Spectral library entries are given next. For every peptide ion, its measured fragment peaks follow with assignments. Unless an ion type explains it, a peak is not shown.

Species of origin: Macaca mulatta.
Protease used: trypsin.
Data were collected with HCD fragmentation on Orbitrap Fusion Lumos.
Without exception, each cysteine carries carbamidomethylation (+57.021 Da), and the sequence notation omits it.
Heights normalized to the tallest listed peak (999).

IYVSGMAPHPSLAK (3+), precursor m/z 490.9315
129.102 76 y1-H2O
130.086 47 y1-NH3
136.076 999 Imm-Y
147.113 96 y1
159.113 86 int. VS-CO
161.074 35 int. GM-CO
187.108 81 int. VS
189.070 33 int. GM
207.124 30 int. PH-CO
218.151 73 y2
226.119 101 int. VSG-H2O
235.119 95 int. PH
235.145 370 int. YV-CO
244.130 69 int. VSG
249.160 980 a2
263.140 100 int. YV
276.102 207 int. SGM
277.156 420 b2
326.693 68 y6++
347.140 125 int. SGMA
369.214 34 int. PSLA
375.170 27 int. VSGM
375.221 164 y7++
410.739 79 y8++
418.267 24 y4
476.255 36 y9++
504.771 118 y10++
515.321 549 y5
532.291 35 int. PHPSL
539.280 30 y11-H2O++
548.287 314 y11++
597.821 92 y12++
603.327 71 int. PHPSLA
634.371 26 y6-H2O
652.379 113 y6
731.427 33 y7-H2O
749.434 828 y7
820.472 274 y8
951.511 63 y9
1008.534 231 y10
1077.552 24 y11-H2O
1095.565 418 y11
Posterior probability: 99%

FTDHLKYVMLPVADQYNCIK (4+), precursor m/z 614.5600
169.133 284 int. PV-CO
187.071 134 int. AD
197.128 178 int. PV
244.092 130 int. DQ
260.197 120 y2
268.166 112 int. PVA
275.080 87 int. NC
383.193 300 int. PVAD
420.228 240 y3
438.145 85 int. YNC
502.764 83 b8++
517.241 73 y4-NH3
534.271 698 y4
568.286 196 b9++
624.827 763 b10++
673.353 391 b11++
697.335 999 y5
722.887 232 b12++
723.389 279 b12++ iso1
742.393 81 b6
758.402 115 b13++
808.367 411 y6-NH3
815.916 118 b14++
825.393 261 y6
923.400 181 y7-NH3
940.420 347 y7
994.430 114 y8-NH3
1004.520 135 b8
1011.456 355 y8
1135.560 205 b9
1248.644 449 b10
Posterior probability: 99%